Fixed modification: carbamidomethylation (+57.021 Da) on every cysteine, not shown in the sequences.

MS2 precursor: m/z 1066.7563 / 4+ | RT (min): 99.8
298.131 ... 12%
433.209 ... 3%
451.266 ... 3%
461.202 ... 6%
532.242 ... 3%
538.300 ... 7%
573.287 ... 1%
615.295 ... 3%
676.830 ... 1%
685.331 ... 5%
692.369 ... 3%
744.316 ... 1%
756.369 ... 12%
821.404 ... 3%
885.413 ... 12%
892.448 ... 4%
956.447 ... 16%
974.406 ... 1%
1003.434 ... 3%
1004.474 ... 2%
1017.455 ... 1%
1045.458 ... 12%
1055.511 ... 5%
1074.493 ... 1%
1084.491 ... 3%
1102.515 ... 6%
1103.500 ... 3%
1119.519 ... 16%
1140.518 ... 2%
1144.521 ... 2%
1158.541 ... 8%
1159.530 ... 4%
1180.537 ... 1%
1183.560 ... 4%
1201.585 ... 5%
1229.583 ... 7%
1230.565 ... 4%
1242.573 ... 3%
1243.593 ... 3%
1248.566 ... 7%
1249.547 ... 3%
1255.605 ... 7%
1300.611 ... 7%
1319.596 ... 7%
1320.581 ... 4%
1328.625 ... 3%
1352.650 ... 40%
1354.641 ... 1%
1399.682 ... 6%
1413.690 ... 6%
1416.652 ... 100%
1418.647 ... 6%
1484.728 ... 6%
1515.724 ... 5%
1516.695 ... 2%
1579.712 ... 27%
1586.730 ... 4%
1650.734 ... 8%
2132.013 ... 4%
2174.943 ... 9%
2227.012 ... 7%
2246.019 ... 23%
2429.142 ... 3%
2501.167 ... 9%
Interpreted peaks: 451.27 is y3 | 461.20 is int. YPAE | 532.24 is int. PAEYA | 538.30 is y4 | 573.29 is b6 | 685.33 is y5 | 692.37 is y6-CH4SO | 756.37 is y6 | 885.41 is y7 | 892.45 is y8-CH4SO | 956.45 is y8 | 1003.43 is b9 | 1055.51 is y9-CH4SO | 1084.49 is b10-H2O | 1102.52 is b10 | 1119.52 is y9 | 1183.56 is b11-H2O | 1201.59 is b11 | 1230.57 is y10-H2O | 1242.57 is y23-H2O^2+ | 1248.57 is y10 | 1319.60 is y11 | 1352.65 is y12-CH4SO | 1399.68 is b13 | 1416.65 is y12 | 1579.71 is y13 | 1650.73 is y14 | 2246.02 is b21 | 2501.17 is b24
Best candidate: LASSVDWEDVVPTPHEEPEGALAAIAYPAEYAEAM[Oxidation]SYLR
Match probability: 99%
Mods: oxidation on M35 | Theoretical neutral mass: 4262.9994 Da | Precursor mass error: -0.8 ppm | Share of listed intensity explained: 70% | Cleavages seen: 19 of 38 | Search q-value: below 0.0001 | From protein: Protein farnesyltransferase/geranylgeranyltransferase type-1 subunit alpha (SMACR_03092, A0A8S8ZDD7) | Taxon: Sordaria macrospora

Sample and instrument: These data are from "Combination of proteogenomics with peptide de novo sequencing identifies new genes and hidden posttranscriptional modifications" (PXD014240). The biological source of the sample is Sordaria macrospora. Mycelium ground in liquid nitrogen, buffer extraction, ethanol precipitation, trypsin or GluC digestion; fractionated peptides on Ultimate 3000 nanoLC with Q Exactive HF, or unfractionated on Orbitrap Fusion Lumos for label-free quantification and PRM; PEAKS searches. Recorded for this sample: strain: R19027 (wild type); genotype: wild type; genome: PRJNA391581; material: mycelium; time: 7 days; medium: BMM liquid medium; method: trypsin digestion, pH 8. Peptides were produced with trypsin as the protease.